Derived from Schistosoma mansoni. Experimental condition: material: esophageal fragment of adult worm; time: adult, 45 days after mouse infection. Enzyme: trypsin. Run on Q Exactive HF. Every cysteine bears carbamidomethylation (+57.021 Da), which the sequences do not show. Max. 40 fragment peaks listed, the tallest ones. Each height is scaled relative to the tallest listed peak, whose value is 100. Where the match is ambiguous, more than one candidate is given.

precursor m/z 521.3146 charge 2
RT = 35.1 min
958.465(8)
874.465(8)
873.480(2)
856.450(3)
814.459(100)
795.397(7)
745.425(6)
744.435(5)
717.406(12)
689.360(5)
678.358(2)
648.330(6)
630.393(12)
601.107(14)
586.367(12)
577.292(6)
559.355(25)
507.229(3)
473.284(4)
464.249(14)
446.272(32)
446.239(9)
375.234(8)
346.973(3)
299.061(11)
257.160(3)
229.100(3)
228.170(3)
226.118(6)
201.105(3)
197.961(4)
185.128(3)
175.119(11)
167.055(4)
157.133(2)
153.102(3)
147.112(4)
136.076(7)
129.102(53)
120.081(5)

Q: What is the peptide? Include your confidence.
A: VKPMLNIAR
Conf.: very high, 99%

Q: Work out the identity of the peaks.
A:
175.119 y1+
228.170 b2+
473.284 y4+
586.367 y5+
717.406 y6+
814.459 y7+
Likely also present: KAYTPQENALATVR, 3+, precursor 521.28. Ions: y3+ 375.234, y4+ 446.272, b4+ 464.249, y5+ 559.355, y6+ 630.393, b6+ 689.360, y7+ 744.435, y8+ 873.480